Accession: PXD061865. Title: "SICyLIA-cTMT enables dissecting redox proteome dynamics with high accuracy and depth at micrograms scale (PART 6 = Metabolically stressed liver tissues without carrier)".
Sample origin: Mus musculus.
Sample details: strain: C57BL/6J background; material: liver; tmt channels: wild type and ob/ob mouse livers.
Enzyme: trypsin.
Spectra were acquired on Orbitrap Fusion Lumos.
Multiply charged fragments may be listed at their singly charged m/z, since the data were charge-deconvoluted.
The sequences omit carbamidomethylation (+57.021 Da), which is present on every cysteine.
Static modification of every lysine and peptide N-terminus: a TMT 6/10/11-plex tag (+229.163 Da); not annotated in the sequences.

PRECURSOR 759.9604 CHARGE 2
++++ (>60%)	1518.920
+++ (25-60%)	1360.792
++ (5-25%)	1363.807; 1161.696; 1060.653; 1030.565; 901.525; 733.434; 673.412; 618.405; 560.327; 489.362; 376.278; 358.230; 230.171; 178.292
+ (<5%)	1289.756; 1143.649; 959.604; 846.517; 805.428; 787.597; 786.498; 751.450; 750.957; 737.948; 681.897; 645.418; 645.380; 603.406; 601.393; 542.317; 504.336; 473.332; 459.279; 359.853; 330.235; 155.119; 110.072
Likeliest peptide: QTTLIDELK [0.99]
Mods: only the fixed ones | Calculated monoisotopic mass: 1517.9071 Da | Precursor mass error: -0.5 ppm | Bond coverage: 8 of 8 | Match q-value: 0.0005 | From protein: Sodium/bile acid cotransporter 5 (Slc10a5, Q5PT54) | Position in protein: 108-116 | Neutral mass: 1517.906 Da | Order not fixed by the main ion series: none
Labelled peaks: 230.171 = whole tag, 330.235 = a1, 358.230 = b1, 376.278 = y1, 459.279 = b2, 489.362 = y2, 542.317 = b3-H2O, 560.327 = b3, 618.405 = y3, 645.418 = a4, 673.412 = b4, 733.434 = y4, 750.957 = prec-H2O²⁺, 751.450 = prec-NH3²⁺, 786.498 = b5, 846.517 = y5, 901.525 = b6, 959.604 = y6, 1030.565 = b7, 1060.653 = y7, 1143.649 = b8, 1161.696 = y8, 1518.920 = prec